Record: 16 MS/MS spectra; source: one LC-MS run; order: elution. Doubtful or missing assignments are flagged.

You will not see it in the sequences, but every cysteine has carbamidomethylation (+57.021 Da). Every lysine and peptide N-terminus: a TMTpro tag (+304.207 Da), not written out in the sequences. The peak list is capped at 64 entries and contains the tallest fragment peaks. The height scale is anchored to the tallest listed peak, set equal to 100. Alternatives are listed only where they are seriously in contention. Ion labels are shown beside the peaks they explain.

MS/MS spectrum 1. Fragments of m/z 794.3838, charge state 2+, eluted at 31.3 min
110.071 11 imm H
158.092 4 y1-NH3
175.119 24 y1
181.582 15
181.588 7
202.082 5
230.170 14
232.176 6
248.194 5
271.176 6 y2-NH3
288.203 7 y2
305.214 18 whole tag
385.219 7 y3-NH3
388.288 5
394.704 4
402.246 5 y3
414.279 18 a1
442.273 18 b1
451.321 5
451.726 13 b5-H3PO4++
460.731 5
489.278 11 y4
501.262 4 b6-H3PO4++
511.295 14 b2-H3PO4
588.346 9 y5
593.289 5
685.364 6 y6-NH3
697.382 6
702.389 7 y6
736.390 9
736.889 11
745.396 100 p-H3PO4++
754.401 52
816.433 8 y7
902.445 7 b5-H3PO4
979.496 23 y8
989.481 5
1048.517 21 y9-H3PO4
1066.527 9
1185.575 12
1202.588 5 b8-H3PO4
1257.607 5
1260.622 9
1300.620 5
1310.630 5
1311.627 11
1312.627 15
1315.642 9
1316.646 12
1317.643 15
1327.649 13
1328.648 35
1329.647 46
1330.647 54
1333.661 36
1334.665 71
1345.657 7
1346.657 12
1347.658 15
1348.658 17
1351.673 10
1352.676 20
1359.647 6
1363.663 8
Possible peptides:
1. HS(+79.97)YNNVSNIR, 0.99
Modifications: phosphorylation on S2 | Error: +0.2 ppm | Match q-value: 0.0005 | Source protein: Sodium/hydrogen exchanger (PF3D7_1303500, Q8IET0) | Protein's organism: Plasmodium falciparum | Observed mass: 1586.753 Da

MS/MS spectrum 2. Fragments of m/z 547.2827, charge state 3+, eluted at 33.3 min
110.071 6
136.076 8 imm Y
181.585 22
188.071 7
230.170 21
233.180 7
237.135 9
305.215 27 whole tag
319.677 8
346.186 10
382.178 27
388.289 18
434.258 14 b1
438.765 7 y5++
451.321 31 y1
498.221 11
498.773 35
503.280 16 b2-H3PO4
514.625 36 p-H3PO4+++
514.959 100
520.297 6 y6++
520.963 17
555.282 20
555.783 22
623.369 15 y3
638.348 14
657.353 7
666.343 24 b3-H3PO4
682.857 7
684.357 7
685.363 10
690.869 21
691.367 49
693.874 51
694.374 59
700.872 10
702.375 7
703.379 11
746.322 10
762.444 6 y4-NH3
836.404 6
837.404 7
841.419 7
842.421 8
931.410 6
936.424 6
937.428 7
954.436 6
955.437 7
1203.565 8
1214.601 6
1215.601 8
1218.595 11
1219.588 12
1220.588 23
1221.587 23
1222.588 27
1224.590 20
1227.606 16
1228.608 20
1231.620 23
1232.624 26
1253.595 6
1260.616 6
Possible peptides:
1. ES(+79.97)YPRGDK, 0.99
Modifications: phosphorylation on S2 | Error: -0.1 ppm | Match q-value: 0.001 | Source protein: Uncharacterized protein (PF3D7_1320700, Q8IEA7) | Protein's organism: Plasmodium falciparum | Observed mass: 1638.826 Da

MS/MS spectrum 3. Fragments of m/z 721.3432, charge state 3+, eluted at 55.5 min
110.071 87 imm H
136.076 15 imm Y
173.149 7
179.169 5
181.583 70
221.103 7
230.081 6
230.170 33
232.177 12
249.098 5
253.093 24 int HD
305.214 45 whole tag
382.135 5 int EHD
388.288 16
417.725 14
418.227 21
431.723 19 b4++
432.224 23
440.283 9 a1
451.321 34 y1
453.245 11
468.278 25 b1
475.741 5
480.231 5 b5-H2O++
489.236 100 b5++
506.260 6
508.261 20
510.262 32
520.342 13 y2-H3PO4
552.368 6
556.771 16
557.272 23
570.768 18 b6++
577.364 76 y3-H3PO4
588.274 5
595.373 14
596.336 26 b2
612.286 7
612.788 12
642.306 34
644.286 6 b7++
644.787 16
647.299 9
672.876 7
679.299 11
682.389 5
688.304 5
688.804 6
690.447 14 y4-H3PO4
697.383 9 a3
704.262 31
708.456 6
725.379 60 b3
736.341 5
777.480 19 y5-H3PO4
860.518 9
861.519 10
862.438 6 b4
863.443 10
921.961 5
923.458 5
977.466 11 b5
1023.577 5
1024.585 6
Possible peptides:
1. YQEHDYM(+15.99)SIGS(+79.97)K, 0.80
2. YQEHDYM(+15.99)S(+79.97)IGSK, 0.20
Positional isomers that this scan does not fully resolve.
Source protein: Uncharacterized protein (PF3D7_0411300, Q9U0H5) | Protein's organism: Plasmodium falciparum | Observed mass: 2161.008 Da

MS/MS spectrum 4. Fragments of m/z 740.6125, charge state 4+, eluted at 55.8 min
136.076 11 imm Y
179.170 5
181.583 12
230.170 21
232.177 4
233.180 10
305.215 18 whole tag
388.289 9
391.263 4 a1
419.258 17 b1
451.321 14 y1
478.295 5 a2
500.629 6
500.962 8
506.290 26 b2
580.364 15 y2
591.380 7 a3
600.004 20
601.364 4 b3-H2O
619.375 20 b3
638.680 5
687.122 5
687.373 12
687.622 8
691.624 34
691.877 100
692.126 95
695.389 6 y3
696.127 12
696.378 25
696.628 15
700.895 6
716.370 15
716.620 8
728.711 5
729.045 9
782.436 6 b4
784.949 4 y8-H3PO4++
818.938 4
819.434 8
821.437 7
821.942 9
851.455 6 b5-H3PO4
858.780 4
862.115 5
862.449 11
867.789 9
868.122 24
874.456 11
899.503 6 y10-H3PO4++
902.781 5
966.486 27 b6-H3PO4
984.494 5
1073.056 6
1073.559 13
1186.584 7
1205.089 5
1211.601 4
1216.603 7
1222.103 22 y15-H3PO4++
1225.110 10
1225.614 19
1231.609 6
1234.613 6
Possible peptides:
1. NSIYS(+79.97)DTQSS(+79.97)KREDEK, 0.45
2. NSIYS(+79.97)DTQS(+79.97)SKREDEK, 0.40
Positional isomers that this scan does not fully resolve.
Source protein: Rhomboid-like protease (PF3D7_0506900, Q8I433) | Protein's organism: Plasmodium falciparum | Observed mass: 2958.421 Da

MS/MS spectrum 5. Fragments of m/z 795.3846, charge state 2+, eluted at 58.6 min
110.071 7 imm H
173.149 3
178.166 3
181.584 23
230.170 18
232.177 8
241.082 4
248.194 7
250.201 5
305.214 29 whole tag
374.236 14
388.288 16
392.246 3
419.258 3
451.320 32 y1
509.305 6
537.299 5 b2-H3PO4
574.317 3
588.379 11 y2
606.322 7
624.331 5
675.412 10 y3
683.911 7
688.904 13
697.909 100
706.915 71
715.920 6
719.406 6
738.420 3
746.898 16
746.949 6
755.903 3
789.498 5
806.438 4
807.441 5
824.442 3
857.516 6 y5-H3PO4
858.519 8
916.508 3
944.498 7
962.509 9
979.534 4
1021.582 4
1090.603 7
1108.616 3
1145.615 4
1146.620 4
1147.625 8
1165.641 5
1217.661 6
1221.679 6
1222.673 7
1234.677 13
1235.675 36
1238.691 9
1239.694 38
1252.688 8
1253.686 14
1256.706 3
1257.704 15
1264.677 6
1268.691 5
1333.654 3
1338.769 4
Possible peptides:
1. S(+79.97)YS(+79.97)LSHK, 0.50
2. S(+79.97)YSLS(+79.97)HK, 0.30
3. SY(+79.97)S(+79.97)LSHK, 0.05
4. anything else, 0.15
Positional isomers that this scan does not fully resolve.
Source protein: Uncharacterized protein (PF3D7_1308000, C0H5A5) | Protein's organism: Plasmodium falciparum | Observed mass: 1588.755 Da

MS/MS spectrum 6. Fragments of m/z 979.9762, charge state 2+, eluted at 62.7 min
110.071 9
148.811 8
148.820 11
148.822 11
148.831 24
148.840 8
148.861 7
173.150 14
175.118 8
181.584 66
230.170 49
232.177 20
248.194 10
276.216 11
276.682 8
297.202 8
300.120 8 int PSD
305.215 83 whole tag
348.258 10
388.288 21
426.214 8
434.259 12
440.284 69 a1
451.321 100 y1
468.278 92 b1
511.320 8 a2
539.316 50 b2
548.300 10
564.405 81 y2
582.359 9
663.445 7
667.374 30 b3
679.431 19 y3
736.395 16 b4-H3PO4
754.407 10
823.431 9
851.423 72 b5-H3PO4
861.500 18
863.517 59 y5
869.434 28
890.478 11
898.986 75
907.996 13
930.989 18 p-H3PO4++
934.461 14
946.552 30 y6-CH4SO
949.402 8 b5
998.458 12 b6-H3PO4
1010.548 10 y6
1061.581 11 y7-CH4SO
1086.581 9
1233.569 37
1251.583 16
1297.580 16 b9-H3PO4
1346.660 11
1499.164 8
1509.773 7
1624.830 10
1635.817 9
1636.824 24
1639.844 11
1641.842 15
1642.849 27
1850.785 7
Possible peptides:
1. YAQS(+79.97)DM(+15.99)PSDIK, 0.99
Modifications: phosphorylation on S4 and oxidation on M6 | Error: +1.3 ppm | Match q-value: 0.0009 | Source protein: Uncharacterized protein (PF3D7_1122500, Q8IIE1) | Protein's organism: Plasmodium falciparum | Observed mass: 1957.938 Da

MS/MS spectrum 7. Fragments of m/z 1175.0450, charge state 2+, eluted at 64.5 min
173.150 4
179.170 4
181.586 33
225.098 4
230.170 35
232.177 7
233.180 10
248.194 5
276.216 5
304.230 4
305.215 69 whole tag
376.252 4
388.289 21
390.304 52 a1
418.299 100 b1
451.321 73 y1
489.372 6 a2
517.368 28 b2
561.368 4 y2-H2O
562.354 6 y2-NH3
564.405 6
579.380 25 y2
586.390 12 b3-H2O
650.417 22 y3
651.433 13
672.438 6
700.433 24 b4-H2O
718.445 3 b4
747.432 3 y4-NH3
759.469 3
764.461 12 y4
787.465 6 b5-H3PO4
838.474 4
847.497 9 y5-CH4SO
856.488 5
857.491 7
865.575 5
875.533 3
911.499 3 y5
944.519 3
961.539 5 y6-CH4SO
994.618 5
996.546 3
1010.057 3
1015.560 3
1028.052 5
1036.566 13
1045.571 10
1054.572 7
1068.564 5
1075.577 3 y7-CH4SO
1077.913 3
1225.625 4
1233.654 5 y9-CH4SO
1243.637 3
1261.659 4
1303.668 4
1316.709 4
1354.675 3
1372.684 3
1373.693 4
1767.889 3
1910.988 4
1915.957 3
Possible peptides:
1. IVSNS(+79.97)S(+79.97)GTNNM(+15.99)NAQK, 0.45
2. IVSNS(+79.97)SGT(+79.97)NNM(+15.99)NAQK, 0.20
3. IVS(+79.97)NSS(+79.97)GTNNM(+15.99)NAQK, 0.15
4. IVS(+79.97)NSSGT(+79.97)NNM(+15.99)NAQK, 0.10
Positional isomers that this scan does not fully resolve.
Source protein: Glutamate dehydrogenase, putative (PF3D7_0802000, Q8IAM0) | Protein's organism: Plasmodium falciparum | Observed mass: 2348.075 Da

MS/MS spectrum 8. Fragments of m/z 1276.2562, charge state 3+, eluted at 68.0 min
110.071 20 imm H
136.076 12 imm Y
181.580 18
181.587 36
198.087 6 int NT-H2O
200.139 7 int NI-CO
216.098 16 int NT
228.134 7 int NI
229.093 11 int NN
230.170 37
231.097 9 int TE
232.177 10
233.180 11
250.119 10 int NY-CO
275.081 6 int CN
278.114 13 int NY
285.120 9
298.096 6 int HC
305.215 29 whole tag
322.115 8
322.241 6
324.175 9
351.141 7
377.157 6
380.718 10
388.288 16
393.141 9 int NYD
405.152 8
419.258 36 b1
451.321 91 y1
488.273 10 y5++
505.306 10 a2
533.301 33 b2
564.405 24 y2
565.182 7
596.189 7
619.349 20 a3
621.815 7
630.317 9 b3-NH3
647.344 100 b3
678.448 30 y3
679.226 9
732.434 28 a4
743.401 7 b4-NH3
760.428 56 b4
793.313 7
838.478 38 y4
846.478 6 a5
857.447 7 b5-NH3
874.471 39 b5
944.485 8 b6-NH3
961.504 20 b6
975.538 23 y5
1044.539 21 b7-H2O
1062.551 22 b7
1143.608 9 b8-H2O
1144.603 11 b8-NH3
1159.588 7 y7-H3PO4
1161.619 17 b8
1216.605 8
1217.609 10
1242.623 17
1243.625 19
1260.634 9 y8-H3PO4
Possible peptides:
1. NNNINSTVNYDNTNTEENITS(+79.97)DHCNIK, 0.85
2. NNNINSTVNYDNTNTEENIT(+79.97)SDHCNIK, 0.10
Positional isomers that this scan does not fully resolve.
Modifications: phosphorylation on S21 | Error: +1.8 ppm | Source protein: Ubiquitin specific protease, putative (PF3D7_0904600, Q8I3A3) | Protein's organism: Plasmodium falciparum | Observed mass: 3825.747 Da

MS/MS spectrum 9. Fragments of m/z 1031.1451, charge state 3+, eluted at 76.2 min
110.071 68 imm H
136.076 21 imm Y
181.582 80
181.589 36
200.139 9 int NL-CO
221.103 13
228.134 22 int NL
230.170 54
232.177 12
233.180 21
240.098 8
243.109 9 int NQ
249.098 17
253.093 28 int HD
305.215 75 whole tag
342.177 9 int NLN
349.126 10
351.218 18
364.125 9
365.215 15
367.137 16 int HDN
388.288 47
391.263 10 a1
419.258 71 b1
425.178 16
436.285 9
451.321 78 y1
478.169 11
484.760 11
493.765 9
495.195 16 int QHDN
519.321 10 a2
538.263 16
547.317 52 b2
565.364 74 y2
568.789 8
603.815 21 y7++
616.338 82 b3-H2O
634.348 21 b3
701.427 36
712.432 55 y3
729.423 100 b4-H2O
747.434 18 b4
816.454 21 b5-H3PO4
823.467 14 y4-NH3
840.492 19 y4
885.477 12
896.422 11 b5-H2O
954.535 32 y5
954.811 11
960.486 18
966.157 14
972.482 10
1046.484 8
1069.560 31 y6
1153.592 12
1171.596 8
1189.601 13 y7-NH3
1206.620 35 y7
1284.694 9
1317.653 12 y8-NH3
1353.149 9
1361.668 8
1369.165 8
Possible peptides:
1. NQSIS(+79.97)S(+79.97)TANLNYQHDNQFNK, 0.45
2. NQSIS(+79.97)ST(+79.97)ANLNYQHDNQFNK, 0.20
3. NQSIS(+79.97)STANLNY(+79.97)QHDNQFNK, 0.15
4. NQSISS(+79.97)T(+79.97)ANLNYQHDNQFNK, 0.05
Positional isomers that this scan does not fully resolve.
Source protein: Protein transport protein SEC31 (PF3D7_0214100, O96221) | Protein's organism: Plasmodium falciparum | Observed mass: 3090.413 Da

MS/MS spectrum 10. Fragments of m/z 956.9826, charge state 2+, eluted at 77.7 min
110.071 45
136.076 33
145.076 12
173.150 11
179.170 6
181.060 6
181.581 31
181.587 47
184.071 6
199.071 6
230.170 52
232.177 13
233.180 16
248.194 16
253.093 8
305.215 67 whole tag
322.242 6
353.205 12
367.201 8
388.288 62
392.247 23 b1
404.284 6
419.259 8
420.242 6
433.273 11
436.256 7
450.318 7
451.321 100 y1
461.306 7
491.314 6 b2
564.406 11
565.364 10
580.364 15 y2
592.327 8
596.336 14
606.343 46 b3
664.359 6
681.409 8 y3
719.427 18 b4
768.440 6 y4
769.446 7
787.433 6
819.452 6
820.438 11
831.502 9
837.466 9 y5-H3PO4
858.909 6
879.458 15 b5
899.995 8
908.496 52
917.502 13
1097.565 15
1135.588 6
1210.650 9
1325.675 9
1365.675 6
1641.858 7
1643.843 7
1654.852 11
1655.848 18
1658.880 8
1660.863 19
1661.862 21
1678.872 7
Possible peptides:
1. SVDLCVS(+79.97)STEK, 0.95
Modifications: phosphorylation on S7 | Error: -0.2 ppm | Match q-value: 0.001 | Source protein: Uncharacterized protein (PF3D7_0609300, C6KSU0) | Protein's organism: Plasmodium falciparum | Observed mass: 1911.951 Da

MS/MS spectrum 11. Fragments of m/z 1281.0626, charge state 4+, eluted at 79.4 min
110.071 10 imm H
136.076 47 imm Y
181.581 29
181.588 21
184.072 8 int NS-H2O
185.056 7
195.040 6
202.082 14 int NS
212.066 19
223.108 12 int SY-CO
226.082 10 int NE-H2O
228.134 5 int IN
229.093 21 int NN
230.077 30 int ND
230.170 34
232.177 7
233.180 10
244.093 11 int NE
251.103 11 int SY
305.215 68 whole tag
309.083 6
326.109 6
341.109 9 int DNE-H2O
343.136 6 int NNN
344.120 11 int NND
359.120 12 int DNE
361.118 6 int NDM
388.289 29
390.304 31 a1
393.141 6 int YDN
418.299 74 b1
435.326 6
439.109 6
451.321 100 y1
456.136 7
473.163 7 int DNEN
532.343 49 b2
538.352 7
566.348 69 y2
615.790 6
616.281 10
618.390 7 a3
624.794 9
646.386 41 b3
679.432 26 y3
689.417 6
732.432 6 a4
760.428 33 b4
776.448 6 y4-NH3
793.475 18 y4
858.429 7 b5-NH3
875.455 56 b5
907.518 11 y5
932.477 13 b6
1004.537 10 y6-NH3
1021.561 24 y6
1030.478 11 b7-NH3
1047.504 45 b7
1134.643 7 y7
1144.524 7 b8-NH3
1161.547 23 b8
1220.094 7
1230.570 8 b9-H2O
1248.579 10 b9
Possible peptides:
1. LNNNDGDNSYDNENDMINNDYNERHS(+79.97)GNNSYINNNLDK, 0.40
2. LNNNDGDNSYDNENDMINNDYNERHSGNNS(+79.97)YINNNLDK, 0.35
3. anything else, 0.25
Positional isomers that this scan does not fully resolve.
Observed mass: 5120.221 Da

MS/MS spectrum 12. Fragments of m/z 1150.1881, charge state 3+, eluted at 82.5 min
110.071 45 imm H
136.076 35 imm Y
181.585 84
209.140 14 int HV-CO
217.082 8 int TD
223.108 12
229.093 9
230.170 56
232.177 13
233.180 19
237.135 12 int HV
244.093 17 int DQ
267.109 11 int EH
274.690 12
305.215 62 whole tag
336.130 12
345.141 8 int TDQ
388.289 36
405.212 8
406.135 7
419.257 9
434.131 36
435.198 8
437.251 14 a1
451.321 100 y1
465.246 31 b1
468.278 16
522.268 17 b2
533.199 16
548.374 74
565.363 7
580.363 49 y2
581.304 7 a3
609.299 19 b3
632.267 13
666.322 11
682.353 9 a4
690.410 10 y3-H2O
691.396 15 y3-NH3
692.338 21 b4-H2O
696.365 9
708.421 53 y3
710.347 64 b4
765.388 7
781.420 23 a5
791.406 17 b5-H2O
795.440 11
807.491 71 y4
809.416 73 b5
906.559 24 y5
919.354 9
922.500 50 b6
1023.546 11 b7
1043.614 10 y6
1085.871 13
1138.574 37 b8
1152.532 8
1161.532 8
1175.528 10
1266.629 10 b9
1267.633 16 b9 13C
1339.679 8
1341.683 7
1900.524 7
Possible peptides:
1. CGSTVITDQYVS(+79.97)GQDNS(+79.97)EHVVQEK, 0.45
2. CGSTVITDQY(+79.97)VSGQDNS(+79.97)EHVVQEK, 0.30
3. CGSTVITDQY(+79.97)VS(+79.97)GQDNSEHVVQEK, 0.25
Positional isomers that this scan does not fully resolve.
Source protein: DNA/RNA-binding protein ALBA1 (ALBA1, Q8IAX8) | Protein's organism: Plasmodium falciparum | Observed mass: 3447.542 Da

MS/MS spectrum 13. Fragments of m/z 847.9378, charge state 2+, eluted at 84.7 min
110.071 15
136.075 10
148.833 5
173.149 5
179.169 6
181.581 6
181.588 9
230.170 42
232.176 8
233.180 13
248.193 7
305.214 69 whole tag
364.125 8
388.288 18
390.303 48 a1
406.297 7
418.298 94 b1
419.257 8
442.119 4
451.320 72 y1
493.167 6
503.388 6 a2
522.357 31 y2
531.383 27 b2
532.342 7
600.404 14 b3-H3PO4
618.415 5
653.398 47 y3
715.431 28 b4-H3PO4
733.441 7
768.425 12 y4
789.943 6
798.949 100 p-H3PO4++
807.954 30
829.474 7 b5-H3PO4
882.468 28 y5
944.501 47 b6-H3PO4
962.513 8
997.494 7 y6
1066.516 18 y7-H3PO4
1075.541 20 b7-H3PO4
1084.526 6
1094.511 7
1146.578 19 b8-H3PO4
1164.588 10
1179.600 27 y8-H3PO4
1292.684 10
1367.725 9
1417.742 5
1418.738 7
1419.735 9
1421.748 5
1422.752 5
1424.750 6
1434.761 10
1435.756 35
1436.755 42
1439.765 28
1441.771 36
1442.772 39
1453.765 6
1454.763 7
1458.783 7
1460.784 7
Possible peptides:
1. LIS(+79.97)DNDMAK, 0.99
Modifications: phosphorylation on S3 | Error: +0.2 ppm | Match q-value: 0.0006 | Source protein: Uncharacterized protein (PF3D7_0416900, C0H4A9) | Protein's organism: Plasmodium falciparum | Observed mass: 1693.861 Da

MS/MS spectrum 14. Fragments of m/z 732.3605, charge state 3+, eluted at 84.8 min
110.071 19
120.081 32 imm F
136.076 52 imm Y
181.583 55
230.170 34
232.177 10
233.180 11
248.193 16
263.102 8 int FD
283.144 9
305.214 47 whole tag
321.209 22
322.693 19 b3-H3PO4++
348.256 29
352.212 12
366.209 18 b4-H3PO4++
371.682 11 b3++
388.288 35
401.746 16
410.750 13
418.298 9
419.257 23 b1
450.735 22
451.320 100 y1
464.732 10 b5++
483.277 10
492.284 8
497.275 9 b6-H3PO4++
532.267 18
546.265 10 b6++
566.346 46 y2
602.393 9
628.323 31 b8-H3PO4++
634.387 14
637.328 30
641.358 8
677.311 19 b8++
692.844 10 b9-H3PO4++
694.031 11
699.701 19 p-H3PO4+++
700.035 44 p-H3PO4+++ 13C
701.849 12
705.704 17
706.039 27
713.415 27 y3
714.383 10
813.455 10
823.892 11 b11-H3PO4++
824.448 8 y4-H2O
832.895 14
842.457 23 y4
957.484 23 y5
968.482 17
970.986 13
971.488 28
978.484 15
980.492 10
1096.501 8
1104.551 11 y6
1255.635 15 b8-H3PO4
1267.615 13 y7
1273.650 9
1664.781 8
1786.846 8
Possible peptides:
1. NRS(+79.97)SVYFDEFDK, 0.98
Modifications: phosphorylation on S3 | Error: +0.2 ppm | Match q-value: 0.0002 | Source protein: Tyrosine kinase-like protein, putative (PF3D7_0623800, C6KT74) | Protein's organism: Plasmodium falciparum | Observed mass: 2194.060 Da

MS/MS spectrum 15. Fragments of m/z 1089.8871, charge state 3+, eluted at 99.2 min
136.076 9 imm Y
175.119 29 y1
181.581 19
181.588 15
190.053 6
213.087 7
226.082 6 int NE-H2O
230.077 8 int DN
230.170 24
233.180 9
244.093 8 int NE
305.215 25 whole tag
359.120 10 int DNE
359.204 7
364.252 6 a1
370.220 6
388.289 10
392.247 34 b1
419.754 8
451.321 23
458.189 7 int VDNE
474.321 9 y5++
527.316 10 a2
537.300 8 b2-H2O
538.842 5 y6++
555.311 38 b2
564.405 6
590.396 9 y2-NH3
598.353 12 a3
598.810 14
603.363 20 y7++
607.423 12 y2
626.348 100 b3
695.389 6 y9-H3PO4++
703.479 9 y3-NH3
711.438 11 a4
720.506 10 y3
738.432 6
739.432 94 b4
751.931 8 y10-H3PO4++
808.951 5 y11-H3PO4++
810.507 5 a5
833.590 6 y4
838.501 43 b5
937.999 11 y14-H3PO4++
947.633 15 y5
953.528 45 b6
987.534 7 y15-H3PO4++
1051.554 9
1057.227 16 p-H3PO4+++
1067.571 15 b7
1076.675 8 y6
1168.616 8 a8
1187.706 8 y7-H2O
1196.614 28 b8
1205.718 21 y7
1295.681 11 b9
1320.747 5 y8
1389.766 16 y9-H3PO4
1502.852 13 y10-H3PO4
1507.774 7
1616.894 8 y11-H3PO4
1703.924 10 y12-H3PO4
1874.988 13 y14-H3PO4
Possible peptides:
1. SYALVDNEVGNSNIS(+79.97)DEENIIKR, 0.99
Modifications: phosphorylation on S15 | Error: +2.4 ppm | Source protein: RNA-binding protein, putative (PF3D7_0605100, C6KSP9) | Protein's organism: Plasmodium falciparum | Observed mass: 3266.639 Da

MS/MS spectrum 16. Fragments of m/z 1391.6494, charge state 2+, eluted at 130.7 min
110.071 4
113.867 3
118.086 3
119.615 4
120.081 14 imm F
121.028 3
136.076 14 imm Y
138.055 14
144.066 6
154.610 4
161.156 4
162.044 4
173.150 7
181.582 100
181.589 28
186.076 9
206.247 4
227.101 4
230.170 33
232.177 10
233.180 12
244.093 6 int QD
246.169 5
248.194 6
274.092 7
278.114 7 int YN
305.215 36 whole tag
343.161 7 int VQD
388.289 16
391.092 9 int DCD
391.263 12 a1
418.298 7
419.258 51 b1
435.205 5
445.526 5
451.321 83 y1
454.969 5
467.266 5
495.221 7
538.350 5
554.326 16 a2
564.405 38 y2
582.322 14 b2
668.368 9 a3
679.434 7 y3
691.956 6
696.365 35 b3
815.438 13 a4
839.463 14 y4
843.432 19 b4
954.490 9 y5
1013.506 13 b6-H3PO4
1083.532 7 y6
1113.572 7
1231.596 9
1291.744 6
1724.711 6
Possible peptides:
1. NYNFTS(+79.97)VQDVFEDCDIK, 0.65
2. NYNFT(+79.97)SVQDVFEDCDIK, 0.30
Positional isomers that this scan does not fully resolve.
Source protein: phosphoinositide 5-phosphatase (PF3D7_0705500, Q8IC15) | Protein's organism: Plasmodium falciparum | Observed mass: 2781.284 Da

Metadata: Derived from Plasmodium falciparum 3D7. Sample details: strain: 3D7; material: schizonts; treatment: compound 2 for 2 h then washout for 15 min; extract: phosphopeptides (SMOAC TiO2 and Fe-NTA), high pH reversed-phase fraction; tmt mix: PKG-GFP control, pkg T695A and pkg T695E lines (rapamycin treated), 3 biological x 2 technical replicates; fraction: 4. Digestion protease: trypsin. Instrument = Orbitrap Eclipse; fragmentation = HCD.